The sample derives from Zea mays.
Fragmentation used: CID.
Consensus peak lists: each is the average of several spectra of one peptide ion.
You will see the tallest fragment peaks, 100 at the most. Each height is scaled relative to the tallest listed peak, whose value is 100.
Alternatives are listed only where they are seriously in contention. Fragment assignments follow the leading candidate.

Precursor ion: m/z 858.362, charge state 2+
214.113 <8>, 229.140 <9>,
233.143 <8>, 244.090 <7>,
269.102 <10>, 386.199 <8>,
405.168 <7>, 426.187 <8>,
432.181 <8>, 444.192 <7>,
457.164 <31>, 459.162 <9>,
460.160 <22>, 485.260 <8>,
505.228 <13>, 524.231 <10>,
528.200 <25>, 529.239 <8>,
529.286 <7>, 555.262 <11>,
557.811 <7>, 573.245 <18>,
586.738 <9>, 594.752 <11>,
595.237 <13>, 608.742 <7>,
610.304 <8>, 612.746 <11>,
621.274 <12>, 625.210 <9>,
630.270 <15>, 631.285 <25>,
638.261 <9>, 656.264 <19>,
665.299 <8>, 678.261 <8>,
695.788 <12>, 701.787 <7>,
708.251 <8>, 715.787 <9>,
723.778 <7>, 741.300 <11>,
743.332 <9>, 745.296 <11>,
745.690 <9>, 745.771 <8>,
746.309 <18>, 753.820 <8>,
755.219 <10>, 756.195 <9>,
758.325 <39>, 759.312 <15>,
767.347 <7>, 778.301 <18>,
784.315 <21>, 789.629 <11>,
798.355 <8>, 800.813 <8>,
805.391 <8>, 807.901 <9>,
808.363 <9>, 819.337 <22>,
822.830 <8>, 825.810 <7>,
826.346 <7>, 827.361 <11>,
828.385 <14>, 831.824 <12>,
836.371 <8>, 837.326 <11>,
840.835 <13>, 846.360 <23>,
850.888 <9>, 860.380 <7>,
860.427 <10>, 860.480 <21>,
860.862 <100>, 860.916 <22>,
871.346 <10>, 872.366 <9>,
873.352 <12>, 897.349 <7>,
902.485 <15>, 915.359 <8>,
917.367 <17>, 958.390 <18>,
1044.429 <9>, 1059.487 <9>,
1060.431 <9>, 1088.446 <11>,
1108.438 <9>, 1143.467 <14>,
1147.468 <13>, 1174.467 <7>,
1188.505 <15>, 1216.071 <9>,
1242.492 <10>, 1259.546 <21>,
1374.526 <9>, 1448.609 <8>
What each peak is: [(269.102, "y2"), (386.199, "internal LGQS"), (457.164, "y4"), (460.160, "b4"), (528.200, "y5"), (573.245, "b5"), (630.270, "b6"), (638.261, "y6-H2O"), (656.264, "y6"), (741.300, "b7-NH3"), (758.325, "b7"), (784.315, "y7"), (827.361, "b8-H2O"), (871.346, "y8"), (915.359, "b9-NH3"), (958.390, "y9"), (1060.431, "b10"), (1143.467, "y11"), (1188.505, "b11"), (1242.492, "b12-NH3"), (1259.546, "b12")]
Interpretation: ESENLGQSSQQAMGSY - 0.99
Molecular formula: C68H106N20O30S; Explained intensity: 27%